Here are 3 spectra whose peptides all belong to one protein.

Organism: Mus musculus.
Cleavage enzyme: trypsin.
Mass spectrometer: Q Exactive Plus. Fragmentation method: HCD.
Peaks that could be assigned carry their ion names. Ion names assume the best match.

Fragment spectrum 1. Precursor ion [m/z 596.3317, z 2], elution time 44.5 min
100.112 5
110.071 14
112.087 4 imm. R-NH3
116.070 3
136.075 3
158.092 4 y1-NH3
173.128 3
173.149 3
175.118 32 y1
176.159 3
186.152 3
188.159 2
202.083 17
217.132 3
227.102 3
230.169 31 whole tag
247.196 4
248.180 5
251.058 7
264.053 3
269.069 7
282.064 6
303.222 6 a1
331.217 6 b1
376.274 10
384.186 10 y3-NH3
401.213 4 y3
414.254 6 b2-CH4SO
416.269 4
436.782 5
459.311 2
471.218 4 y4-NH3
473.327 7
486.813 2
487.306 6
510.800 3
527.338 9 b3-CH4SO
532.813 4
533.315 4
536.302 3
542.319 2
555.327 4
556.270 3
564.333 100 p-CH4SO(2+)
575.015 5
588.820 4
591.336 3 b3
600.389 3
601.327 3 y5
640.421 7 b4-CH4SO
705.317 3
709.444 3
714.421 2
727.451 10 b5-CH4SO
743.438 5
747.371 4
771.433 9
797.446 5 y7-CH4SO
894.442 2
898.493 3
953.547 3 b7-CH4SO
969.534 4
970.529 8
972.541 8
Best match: (tmt)-TM(ox)IISPER (confidence 99%)

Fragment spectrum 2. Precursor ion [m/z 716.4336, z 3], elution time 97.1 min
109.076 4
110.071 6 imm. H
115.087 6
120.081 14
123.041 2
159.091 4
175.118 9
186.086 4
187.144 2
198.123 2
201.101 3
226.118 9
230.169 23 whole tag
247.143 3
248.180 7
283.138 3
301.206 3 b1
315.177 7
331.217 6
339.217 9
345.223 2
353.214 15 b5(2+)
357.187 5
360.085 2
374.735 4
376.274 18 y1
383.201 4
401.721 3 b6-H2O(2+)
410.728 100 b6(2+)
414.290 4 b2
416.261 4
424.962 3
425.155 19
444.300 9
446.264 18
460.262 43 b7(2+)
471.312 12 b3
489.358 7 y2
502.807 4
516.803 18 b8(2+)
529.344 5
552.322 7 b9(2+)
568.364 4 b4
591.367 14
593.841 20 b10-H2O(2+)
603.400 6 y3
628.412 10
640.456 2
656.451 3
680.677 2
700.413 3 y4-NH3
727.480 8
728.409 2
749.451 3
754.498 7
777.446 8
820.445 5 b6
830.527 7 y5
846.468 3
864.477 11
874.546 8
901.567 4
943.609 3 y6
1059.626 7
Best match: (tmt)-AIGPHDVLATLLNNLK(tmt) (confidence 99%)

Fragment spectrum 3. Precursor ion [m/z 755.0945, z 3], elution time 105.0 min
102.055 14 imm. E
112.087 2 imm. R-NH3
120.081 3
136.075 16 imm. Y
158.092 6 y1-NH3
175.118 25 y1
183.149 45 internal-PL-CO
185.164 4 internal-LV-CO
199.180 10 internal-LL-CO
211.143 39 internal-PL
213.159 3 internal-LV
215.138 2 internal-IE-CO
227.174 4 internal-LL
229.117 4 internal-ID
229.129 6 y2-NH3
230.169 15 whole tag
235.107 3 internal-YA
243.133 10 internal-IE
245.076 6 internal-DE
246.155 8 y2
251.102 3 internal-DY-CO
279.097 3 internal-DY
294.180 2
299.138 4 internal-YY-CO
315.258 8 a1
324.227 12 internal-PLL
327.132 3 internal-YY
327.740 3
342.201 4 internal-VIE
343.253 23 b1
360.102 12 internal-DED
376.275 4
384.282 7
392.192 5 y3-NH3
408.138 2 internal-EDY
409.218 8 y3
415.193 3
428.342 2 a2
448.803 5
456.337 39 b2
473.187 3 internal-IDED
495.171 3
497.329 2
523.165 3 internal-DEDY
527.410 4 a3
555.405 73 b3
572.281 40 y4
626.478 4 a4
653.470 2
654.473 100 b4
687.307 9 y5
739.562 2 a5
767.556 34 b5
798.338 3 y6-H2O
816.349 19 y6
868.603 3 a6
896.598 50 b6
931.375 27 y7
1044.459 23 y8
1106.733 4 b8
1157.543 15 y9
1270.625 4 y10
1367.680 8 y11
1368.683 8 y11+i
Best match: (tmt)-ILVVIEPLLIDEDYYAR (confidence 99%)

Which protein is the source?
Splicing factor 3B subunit 1 (Sf3b1, Q99NB9).

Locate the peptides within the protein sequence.
TMIISPER (125-132), ILVVIEPLLIDEDYYAR (574-590), AIGPHDVLATLLNNLK (1087-1102).

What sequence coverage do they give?
The peptides include 41 of the 1304 residues of the protein (3%).